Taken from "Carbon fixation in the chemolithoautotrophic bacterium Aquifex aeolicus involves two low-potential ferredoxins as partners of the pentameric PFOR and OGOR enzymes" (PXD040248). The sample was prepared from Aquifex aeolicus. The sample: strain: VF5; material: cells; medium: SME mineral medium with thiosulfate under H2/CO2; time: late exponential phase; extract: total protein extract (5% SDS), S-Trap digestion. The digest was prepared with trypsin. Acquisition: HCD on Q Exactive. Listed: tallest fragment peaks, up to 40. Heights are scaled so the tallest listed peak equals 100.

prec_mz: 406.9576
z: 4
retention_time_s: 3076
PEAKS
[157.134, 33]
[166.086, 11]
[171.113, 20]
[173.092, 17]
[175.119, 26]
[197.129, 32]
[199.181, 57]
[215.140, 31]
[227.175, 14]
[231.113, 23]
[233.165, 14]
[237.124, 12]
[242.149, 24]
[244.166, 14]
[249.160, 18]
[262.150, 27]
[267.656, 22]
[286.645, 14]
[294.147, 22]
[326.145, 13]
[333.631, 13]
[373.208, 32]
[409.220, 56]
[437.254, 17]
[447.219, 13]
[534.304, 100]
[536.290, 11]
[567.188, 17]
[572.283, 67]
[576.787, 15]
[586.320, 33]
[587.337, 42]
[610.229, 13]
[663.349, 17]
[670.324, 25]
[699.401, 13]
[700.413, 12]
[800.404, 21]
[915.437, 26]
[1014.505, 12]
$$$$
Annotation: y(1) (175.119) | y(3) (437.254) | y(4) (534.304) | y(4)^2 (267.656) | y(5) (663.349) | y(6) (800.404) | y(7) (915.437) | y(8) (1014.505) | y(11)^2 (670.324) | y(11)^3 (447.219) | b(2) (173.092) | b(4) (373.208) | int STH (326.145)
Assignment: TAISTHVN(+0.98)HEPYVR
Chance of being right: 98%
Elemental formula: C71H109N21O23 | Calculated monoisotopic mass: 1623.8005 Da | Error: +0.5 ppm | Intensity explained: 34% | Bonds covered: 10 of 13 | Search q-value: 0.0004 | Measured neutral mass: 1623.801 Da